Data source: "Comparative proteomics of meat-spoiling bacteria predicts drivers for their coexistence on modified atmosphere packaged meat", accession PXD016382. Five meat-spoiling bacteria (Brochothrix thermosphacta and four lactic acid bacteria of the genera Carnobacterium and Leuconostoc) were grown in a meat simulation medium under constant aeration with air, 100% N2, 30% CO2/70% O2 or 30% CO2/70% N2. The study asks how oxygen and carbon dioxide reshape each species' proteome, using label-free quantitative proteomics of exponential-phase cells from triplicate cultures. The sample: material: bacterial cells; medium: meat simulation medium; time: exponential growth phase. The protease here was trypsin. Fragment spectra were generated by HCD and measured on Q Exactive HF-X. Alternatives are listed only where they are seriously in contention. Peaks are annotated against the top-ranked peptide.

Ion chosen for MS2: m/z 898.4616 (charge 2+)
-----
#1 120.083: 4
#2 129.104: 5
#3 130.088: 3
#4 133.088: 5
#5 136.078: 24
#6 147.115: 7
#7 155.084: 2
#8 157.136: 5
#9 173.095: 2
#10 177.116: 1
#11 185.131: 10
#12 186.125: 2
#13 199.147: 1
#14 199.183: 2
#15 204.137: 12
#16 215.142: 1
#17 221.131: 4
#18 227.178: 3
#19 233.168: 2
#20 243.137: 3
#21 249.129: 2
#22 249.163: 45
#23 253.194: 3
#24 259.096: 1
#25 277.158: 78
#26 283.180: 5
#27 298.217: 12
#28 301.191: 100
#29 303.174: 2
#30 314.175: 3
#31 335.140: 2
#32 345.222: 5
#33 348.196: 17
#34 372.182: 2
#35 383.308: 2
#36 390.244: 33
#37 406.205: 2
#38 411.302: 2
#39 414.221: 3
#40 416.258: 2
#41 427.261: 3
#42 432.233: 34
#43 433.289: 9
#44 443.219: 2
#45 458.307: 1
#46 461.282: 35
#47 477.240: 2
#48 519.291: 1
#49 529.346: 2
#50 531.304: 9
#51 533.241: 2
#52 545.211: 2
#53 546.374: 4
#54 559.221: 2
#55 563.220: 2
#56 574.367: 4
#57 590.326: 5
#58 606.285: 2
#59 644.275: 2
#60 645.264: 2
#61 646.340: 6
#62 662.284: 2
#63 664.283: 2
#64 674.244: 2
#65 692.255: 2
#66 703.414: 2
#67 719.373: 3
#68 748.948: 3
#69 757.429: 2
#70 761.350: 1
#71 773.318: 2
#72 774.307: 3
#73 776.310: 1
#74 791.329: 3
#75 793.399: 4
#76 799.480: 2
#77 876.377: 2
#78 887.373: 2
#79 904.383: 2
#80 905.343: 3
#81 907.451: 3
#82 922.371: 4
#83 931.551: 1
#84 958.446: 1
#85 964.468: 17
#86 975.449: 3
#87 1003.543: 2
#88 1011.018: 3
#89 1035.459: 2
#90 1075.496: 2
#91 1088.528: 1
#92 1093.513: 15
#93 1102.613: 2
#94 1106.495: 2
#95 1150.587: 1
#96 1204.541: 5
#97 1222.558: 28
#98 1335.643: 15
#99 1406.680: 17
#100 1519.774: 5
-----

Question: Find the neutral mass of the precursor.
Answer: Evaluating 2 × (m/z − 1.00728) gives 1794.909 Da.

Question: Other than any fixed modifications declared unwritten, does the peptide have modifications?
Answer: No modifications to list.

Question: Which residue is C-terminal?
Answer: Lysine, symbol K.

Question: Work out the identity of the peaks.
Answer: y1 147.115 | y2 204.137 | y3 301.191 | y4 432.233 | y5 531.304 | y7 793.399 | y8 907.451 | y9 964.468 | y10 1093.513 | y11 1222.558 | y12 1335.643 | y13 1406.680 | y14 1519.774 | b2 277.158 | b3 390.244 | b4 461.282 | b5 574.367 | b6 703.414 | b10 1150.587 | y1-H2O 129.104 | y1-NH3 130.088 | y2-H2O 186.125 | y3-H2O 283.180 | y4-H2O 414.221 | y10-H2O 1075.496 | y11-H2O 1204.541 | a2 249.163 | a4 433.289 | a5 546.374 | internal-PG 155.084 | internal-IA-CO 157.136 | internal-IA 185.131 | internal-LI-CO 199.183 | internal-IE-CO 215.142 | internal-LI 227.178 | internal-IE 243.137 | internal-EE 259.096 | internal-LIA 298.217 | internal-AIE 314.175 | internal-IEE 372.182 | internal-LIAI 411.302 | internal-IAIE 427.261 | internal-AIEE 443.219 | immonium F 120.083 | immonium Y 136.078

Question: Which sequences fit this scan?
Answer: {"YLIAIEEGNFDVMPGK": "99%"}

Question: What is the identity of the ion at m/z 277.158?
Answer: m/z 277.158 represents b2, namely the first 2 residues (YL), charge 1+.